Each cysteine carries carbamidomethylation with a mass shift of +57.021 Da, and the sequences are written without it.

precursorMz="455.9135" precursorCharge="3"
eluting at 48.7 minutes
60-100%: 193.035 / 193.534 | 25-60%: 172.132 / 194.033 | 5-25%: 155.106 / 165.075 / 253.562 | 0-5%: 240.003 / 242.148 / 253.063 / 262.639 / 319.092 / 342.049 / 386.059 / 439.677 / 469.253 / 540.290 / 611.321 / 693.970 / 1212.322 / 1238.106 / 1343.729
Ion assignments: 242.148 -> b3, 469.253 -> y3, 540.290 -> y4, 611.321 -> y5
Best match: AGLISAGANAAFFR
Certainty: probable, 90%
Alternative assignments: none found
Matched intensity: 3% | Bond coverage: 4 of 13 | From protein: Phosphatidylserine decarboxylase proenzyme (psd, A0QQS6) | Organism: Mycolicibacterium smegmatis | Measured neutral mass: 1364.719 Da | Residues the ladder does not order: A1-L3, I4-N9, F12-R14

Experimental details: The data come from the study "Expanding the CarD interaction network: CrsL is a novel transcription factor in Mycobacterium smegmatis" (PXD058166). The biological source of the sample is Mycolicibacterium smegmatis. The proteins had been digested by trypsin. Fragmentation was carried out by HCD, with Orbitrap Fusion Lumos as the instrument.